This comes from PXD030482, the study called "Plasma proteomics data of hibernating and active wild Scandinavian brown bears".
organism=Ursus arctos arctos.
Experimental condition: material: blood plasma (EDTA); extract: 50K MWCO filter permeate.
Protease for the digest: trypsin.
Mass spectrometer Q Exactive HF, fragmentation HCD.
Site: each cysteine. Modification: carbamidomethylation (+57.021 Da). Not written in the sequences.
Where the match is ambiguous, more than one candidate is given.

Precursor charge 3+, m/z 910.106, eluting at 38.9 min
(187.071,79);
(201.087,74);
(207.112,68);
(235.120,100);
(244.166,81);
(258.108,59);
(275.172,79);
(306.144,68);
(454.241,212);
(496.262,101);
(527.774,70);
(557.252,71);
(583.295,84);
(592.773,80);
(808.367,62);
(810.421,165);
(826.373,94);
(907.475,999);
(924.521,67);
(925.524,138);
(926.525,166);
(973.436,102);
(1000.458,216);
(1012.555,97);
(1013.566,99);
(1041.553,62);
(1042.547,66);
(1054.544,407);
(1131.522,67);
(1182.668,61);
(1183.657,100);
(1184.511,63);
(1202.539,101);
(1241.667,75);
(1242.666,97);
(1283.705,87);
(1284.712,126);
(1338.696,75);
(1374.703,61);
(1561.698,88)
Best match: HPDLESFFGTASTGNIFPGGLSPSHR (good, 90%)
Modifications: none | Molecular formula: C122H178N34O38 | Backbone bonds with an ion: 12 of 25
Labelled peaks:
496.262: y4
583.295: y5
810.421: y8
907.475: y9
454.241: y9++
1054.544: y10
527.774: y10++
1338.696: y13
235.120: b2
826.373: b7
973.436: b8
1131.522: b10
1202.539: b11
1561.698: b15
808.367: b7-H2O
557.252: b10-H2O++
592.773: b11-H2O++
306.144: internal FGT